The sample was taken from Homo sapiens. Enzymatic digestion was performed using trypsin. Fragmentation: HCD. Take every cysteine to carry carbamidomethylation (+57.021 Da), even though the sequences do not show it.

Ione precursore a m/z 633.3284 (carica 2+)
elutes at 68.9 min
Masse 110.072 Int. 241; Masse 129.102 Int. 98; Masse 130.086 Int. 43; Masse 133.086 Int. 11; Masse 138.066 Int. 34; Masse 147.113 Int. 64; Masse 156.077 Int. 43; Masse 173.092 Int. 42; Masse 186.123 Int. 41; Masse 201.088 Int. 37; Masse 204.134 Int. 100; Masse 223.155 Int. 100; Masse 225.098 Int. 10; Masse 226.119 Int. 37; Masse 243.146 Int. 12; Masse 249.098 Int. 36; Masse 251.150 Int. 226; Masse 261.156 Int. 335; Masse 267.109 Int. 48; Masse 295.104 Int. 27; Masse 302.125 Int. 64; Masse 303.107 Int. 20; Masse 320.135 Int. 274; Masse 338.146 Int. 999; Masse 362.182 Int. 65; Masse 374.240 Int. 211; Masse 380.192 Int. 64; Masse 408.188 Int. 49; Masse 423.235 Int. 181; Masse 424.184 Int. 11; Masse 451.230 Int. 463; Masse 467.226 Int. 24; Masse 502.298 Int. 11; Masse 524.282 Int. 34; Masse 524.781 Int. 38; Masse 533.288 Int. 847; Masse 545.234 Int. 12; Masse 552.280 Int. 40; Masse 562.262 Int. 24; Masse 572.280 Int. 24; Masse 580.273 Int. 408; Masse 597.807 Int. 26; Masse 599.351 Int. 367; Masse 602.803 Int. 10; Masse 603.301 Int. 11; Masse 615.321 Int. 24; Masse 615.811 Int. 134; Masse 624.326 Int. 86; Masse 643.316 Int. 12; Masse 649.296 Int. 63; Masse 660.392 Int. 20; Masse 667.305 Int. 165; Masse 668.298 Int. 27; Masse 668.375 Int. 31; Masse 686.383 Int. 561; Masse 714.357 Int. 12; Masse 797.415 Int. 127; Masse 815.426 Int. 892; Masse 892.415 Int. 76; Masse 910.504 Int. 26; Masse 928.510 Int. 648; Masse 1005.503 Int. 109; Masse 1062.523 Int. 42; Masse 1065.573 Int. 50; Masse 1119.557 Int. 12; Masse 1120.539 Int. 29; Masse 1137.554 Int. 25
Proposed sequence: AEHLESPQLGGK
How sure: 99%
Modifications: none; Elemental formula: C54H88N16O19; Matched intensity: 93%; From protein: Homeobox protein Hox-C10 (HOXC10, Q9NYD6); Protein positions: 184-195; Measured neutral mass: 1264.642 Da; Stretches of unproven order: none
Peak labels:
  147.113 y(1)
  204.134 y(2)
  261.156 y(3)
  374.240 y(4)
  502.298 y(5)
  599.351 y(6)
  686.383 y(7)
  815.426 y(8)
  928.510 y(9)
  1065.573 y(10)
  533.288 y(10) 2+
  597.807 y(11) 2+
  201.088 b(2)
  338.146 b(3)
  451.230 b(4)
  580.273 b(5)
  667.305 b(6)
  892.415 b(8)
  1005.503 b(9)
  1062.523 b(10)
  129.102 y(1)-H2O
  130.086 y(1)-NH3
  186.123 y(2)-H2O
  243.146 y(3)-H2O
  668.375 y(7)-H2O
  797.415 y(8)-H2O
  910.504 y(9)-H2O
  524.282 y(10)-H2O 2+
  320.135 b(3)-H2O
  562.262 b(5)-H2O
  649.296 b(6)-H2O
  173.092 a(2)
  423.235 a(4)
  552.280 a(5)
  624.326 prec-H2O 2+
  223.155 int(HL-CO)
  226.119 int(PQ)
  249.098 int(EH-H2O)
  251.150 int(HL)
  267.109 int(EH)
  362.182 int(EHL-H2O)
  380.192 int(EHL)
  467.226 int(HLES)
  110.072 immonium H
  524.781 y(10)-H2O 2+ 13C